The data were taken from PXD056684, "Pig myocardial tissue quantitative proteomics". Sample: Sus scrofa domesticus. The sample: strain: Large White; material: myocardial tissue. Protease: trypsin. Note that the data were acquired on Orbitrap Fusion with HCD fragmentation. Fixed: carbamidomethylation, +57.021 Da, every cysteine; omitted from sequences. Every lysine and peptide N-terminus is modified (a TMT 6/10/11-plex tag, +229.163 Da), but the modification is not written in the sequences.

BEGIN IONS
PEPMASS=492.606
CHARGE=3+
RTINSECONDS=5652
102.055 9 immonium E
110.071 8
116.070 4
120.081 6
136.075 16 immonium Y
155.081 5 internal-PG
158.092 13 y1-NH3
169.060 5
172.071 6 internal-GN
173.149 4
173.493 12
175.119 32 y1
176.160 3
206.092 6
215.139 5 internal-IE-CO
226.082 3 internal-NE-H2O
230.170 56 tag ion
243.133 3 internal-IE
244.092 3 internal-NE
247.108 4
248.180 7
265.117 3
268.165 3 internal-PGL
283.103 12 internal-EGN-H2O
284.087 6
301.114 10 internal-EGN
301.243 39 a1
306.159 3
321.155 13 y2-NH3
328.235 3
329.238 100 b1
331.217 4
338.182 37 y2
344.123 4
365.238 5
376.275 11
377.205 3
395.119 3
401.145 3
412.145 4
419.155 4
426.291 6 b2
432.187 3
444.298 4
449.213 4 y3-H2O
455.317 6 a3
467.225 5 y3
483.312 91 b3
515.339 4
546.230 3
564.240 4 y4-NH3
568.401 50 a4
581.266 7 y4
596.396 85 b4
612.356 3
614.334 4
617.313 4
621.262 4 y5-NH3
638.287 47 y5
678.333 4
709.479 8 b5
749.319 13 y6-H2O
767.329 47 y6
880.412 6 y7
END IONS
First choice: VPGLIEGNEYR
How sure: 0.99
Modified residues: only the fixed ones; Formula: C63[13C]4H107N16[15N]O20; Matched intensity: 84%; Order taken from the database: none